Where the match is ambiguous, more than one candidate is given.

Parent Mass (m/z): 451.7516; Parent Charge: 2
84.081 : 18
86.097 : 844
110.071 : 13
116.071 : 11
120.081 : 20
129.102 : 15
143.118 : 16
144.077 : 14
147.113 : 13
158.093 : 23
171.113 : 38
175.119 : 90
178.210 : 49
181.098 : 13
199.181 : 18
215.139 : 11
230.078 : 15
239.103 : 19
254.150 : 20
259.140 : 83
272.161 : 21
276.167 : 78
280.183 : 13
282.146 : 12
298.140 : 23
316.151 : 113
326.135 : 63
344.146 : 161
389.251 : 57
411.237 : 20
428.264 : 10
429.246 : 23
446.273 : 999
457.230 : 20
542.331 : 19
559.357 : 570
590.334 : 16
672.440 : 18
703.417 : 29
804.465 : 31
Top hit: [Acetyl]-TKGAGGLTR [strong, 90%]
Modified residues: acetylation on the N-terminus
Formula: C37H67N13O13
Theoretical neutral mass: 901.4981 Da
Precursor mass error: -10.5 ppm
Explained intensity: 64%
Backbone bonds with an ion: 5 of 8
Neutral mass: 901.489 Da
Stretches of unproven order: T1-K2, G3-G5
Peak assignments:
y4 446.273
imm(L/I) 86.097
y1 175.119
y2-NH3 259.140
y2 276.167
y3 389.251
internal GL 171.113
y4-NH3 429.246
y1-NH3 158.093
b2 272.161
b2-H2O 254.150
imm(K-NH3) 84.081
internal GL-CO 143.118
internal LT 215.139
a1 116.071
y4-H2O 428.264

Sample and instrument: Derived from Borreliella burgdorferi.